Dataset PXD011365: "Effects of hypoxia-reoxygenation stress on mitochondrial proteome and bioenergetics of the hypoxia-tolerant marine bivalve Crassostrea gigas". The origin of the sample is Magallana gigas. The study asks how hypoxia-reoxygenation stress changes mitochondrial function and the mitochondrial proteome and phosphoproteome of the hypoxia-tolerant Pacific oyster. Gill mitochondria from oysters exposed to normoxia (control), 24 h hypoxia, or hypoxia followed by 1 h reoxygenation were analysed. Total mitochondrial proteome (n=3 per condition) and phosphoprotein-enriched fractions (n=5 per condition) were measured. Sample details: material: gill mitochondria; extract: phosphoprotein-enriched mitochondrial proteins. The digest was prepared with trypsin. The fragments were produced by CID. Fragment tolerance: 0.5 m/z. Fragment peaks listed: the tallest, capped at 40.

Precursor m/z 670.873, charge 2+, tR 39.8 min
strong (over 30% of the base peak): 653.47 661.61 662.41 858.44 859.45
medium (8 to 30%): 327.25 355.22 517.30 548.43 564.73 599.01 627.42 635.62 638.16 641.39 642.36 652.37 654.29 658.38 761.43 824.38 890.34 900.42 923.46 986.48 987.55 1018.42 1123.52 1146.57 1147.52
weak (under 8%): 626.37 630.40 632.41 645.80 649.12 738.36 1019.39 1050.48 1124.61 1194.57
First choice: SGPIKPETLAEAK (prob. 99%)
Chemical formula: C59H101N15O20 | Calculated monoisotopic mass: 1339.7347 Da | Intensity explained: 45% | Bond coverage: 9 of 12 | Precursor neutral mass: 1339.731 Da | Order not shown by the fragments: P3-I4, T8-L9, A10-E11
Peak annotations: 327.25 a4 | 355.22 b4 | 599.01 y11++ | 627.42 y12++ | 632.41 y6 | 661.61 parent-H2O++ | 761.43 y7 | 858.44 y8 | 859.45 y8 13C | 923.46 b9 | 986.48 y9 | 987.55 y9 13C | 1123.52 b11 | 1124.61 b11 13C | 1194.57 b12